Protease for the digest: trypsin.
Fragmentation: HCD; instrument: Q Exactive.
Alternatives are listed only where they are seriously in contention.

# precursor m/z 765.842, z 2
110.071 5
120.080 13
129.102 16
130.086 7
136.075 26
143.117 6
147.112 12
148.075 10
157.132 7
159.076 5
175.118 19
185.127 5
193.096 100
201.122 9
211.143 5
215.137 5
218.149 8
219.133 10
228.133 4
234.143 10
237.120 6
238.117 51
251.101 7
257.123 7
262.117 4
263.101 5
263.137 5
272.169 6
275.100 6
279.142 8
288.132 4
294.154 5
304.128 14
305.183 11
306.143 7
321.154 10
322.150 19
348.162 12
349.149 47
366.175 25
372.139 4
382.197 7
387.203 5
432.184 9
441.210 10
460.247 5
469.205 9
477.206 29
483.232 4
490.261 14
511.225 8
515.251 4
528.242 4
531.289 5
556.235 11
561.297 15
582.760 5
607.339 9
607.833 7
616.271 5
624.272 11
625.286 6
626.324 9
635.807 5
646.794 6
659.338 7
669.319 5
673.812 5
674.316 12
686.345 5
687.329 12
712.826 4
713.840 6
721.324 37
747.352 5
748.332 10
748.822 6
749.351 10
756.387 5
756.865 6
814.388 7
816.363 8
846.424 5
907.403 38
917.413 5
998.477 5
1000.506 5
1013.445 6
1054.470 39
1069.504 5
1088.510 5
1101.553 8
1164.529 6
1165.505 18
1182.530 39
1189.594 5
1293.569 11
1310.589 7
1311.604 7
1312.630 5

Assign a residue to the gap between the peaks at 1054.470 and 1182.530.
Here the gap is 128.060, a match for glutamine (Q) with its residue mass of 128.059.

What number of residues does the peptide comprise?
Residue count: 12.

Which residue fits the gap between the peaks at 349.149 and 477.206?
Gap: 128.057 | Match: glutamine (Q) | Residue mass: 128.059

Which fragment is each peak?
147.112 y1, 234.143 y2, 305.183 y3, 490.261 y5, 561.297 y6, 721.324 y7, 907.403 y8, 1054.470 y9, 1182.530 y10, 1310.589 y11, 349.149 b2, 477.206 b3, 624.272 b4, 129.102 y1-H2O, 130.086 y1-NH3, 1164.529 y10-H2O, 1165.505 y10-NH3, 582.760 y10-H2O 2+, 1293.569 y11-NH3, 646.794 y11-H2O 2+, 193.096 a1, 321.154 a2, 159.076 internal-AS, 257.123 internal-QQ, 120.080 imm(F), 136.075 imm(Y)

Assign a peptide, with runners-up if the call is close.
(cam)-YQQFWC(cam)AGQASK
Chance of being right: 85%
Competing matches: anything else 15%

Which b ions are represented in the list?
b2, b3 and b4.

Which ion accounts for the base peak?
The ion a1 accounts for m/z 193.096: the first residue (Y), charge 1+, minus CO.

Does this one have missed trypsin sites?
None were missed.